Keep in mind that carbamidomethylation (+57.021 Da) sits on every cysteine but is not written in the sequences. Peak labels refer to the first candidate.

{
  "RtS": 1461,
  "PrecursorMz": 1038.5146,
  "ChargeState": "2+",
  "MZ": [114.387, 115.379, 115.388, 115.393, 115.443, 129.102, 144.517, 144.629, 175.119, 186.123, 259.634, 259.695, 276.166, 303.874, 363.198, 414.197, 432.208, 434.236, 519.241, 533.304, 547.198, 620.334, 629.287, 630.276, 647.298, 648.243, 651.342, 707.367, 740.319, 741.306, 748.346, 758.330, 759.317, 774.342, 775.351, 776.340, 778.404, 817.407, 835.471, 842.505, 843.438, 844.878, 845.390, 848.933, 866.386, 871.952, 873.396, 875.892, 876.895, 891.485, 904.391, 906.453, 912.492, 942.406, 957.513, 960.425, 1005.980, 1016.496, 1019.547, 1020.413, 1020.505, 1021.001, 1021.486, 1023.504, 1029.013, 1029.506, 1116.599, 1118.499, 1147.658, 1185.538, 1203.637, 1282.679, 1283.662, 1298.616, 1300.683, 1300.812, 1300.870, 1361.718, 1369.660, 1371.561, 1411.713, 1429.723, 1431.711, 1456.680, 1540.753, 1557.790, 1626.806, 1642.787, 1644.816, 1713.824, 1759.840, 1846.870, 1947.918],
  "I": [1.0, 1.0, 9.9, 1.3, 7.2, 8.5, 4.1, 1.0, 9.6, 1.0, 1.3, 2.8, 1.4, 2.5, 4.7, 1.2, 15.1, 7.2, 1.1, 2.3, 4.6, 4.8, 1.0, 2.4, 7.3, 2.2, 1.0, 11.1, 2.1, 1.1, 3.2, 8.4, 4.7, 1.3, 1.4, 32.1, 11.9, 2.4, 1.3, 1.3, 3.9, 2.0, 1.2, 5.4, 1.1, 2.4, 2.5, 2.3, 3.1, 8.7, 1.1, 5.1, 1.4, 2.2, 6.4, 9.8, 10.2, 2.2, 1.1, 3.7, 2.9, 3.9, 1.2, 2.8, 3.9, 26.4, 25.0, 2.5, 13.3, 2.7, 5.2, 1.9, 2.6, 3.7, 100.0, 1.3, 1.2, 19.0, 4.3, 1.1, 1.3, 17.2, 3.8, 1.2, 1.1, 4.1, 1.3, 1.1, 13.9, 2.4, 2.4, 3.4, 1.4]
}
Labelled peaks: y1+ (175.119), y2+ (276.166), y3+ (363.198), y4+ (434.236), y5+ (533.304), y6+ (620.334), y7+ (707.367), y8+ (778.404), y9+ (891.485), y10+ (1019.547), y11+ (1116.599), y12+ (1203.637), y13+ (1300.683), y14+ (1429.723), y15+ (1557.790), y16+ (1644.816), y17+ (1759.840), y18+ (1846.870), y19+ (1947.918), b4+ (432.208), b5+ (519.241), b6+ (647.298), b7+ (776.340), b8+ (873.396), b9+ (960.425), b11+ (1185.538), b12+ (1298.616), b13+ (1369.660), b14+ (1456.680), b16+ (1642.787), b17+ (1713.824), y13-H2O+ (1282.679), y13-NH3+ (1283.662), y14-H2O+ (1411.713), y15-NH3+ (1540.753), y16-H2O+ (1626.806), b4-H2O+ (414.197), b6-H2O+ (629.287), b6-NH3+ (630.276), b7-H2O+ (758.330), b7-NH3+ (759.317), b9-H2O+ (942.406), a7+ (748.346), precursor-H2O++ (1029.506)
Peptide call: KTSN(deam)SQEPSPQLASSVASTR [high, 99%]
Matched intensity: 69%
Cleavages seen: 19 of 19
Precursor neutral mass: 2075.015 Da
Residues whose order the peaks leave open: none

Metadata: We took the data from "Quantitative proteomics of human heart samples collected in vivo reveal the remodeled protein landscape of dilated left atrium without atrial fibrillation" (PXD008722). Sample: Homo sapiens. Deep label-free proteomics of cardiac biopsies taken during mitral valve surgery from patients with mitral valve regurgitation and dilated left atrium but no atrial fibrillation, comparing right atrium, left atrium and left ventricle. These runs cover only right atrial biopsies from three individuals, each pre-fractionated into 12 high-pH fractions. Sample conditions: material: right atrium biopsy; clinical group: mitral valve regurgitation; fraction: 10. Digestion of the proteins employed trypsin. Instrument and fragmentation method: Q Exactive, HCD.